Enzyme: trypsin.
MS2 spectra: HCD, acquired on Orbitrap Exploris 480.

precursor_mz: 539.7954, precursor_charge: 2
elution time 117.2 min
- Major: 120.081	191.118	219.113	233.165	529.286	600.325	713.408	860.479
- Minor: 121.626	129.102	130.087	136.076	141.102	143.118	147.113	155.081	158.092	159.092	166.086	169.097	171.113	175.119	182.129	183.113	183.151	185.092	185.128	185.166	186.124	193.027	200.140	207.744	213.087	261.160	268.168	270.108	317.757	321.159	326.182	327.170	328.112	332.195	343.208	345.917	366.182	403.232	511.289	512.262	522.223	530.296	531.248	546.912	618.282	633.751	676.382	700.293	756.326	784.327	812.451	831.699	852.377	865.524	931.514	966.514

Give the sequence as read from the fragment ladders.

The neutral mass is 1077.576 Da for the 2+ precursor at m/z 539.7954.

Stepping through the y ions from the C-terminus, beginning from water plus a proton (19.018):
y1 175.119: +156.101 = R
y3 343.208: +168.089 = a mass that would fit A + P
y4 529.286: +186.078 = W
y5 600.325: +71.039 = A
y6 713.408: +113.083 = L/I
y7 860.479: +147.071 = F
y8 931.514: +71.035 = A
From the last y ion to the whole peptide (MH+): 147.07 = F

b ladder, starting at 1.007 for a proton, read from the N-terminus:
b2 219.113: +218.106 = a mass that would fit A + F
b3 366.182: +147.069 = F

The steps fix FAFLAW{168.089}R, where a mass stands for residues that they leave open. L = Leu or Ile.

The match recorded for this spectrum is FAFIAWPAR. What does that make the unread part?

PA weighs 168.090, for the gap of 168.089.
Whole peptide: calculated 1077.576 Da, measured 1077.576.

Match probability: 0.99
Matched peaks: [(175.119, "y(1)+"), (343.208, "y(3)+"), (529.286, "y(4)+"), (600.325, "y(5)+"), (713.408, "y(6)+"), (860.479, "y(7)+"), (931.514, "y(8)+"), (219.113, "b(2)+"), (366.182, "b(3)+"), (158.092, "y(1)-NH3+"), (326.182, "y(3)-NH3+"), (512.262, "y(4)-NH3+"), (191.118, "a(2)+"), (141.102, "internal PA-CO"), (169.097, "internal PA"), (185.128, "internal IA"), (233.165, "internal FI-CO"), (261.160, "internal FI"), (332.195, "internal AFI"), (403.232, "internal AFIA"), (120.081, "Imm-F"), (159.092, "Imm-W")]